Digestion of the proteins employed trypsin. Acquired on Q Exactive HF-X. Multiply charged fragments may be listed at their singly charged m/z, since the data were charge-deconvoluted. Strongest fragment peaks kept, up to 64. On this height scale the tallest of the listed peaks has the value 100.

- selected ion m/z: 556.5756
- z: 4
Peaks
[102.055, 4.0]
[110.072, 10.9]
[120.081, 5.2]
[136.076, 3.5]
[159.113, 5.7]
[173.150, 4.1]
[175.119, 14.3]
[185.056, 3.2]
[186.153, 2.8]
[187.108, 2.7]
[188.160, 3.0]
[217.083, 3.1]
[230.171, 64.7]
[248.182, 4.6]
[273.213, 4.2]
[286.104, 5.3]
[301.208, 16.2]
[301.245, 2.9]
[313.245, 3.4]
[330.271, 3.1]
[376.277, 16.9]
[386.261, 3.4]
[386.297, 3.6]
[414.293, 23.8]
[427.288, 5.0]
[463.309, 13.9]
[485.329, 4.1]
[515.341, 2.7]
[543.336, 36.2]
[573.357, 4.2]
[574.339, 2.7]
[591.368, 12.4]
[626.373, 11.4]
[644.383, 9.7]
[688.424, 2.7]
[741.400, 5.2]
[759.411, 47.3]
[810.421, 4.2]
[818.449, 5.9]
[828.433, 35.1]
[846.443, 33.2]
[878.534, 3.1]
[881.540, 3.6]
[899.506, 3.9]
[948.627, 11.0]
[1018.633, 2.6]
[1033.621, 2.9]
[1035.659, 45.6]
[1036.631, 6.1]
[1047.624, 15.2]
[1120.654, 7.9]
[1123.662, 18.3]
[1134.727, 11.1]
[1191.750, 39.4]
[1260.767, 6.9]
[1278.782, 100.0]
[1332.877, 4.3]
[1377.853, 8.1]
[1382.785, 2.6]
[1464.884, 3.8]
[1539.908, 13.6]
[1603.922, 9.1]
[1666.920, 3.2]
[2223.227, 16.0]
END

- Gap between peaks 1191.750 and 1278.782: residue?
  The residue matching the gap of 87.032 is serine (S), residue mass 87.032.

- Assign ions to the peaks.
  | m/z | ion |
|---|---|
| 376.277 | y1 |
| 463.309 | y2 |
| 591.368 | y3 |
| 948.627 | y4 |
| 1035.659 | y5 |
| 1134.727 | y6 |
| 1191.750 | y7 |
| 1278.782 | y8 |
| 1377.853 | y9 |
| 1464.884 | y10 |
| 301.208 | b1 |
| 414.293 | b2 |
| 543.336 | b3 |
| 644.383 | b4 |
| 759.411 | b5 |
| 846.443 | b6 |
| 573.357 | y3-H2O |
| 574.339 | y3-NH3 |
| 1018.633 | y5-NH3 |
| 1260.767 | y8-H2O |
| 626.373 | b4-H2O |
| 741.400 | b5-H2O |
| 828.433 | b6-H2O |
| 273.213 | a1 |
| 386.297 | a2 |
| 515.341 | a3 |
| 818.449 | a6 |
| 159.113 | int(SV-CO) |
| 187.108 | int(SV) |
| 217.083 | int(TD) |
| 102.055 | immonium E |
| 230.171 | tag ion |

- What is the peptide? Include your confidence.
  (tmt)-ALETDSVSGVSK(tmt)QSK(tmt) [secure, 99%]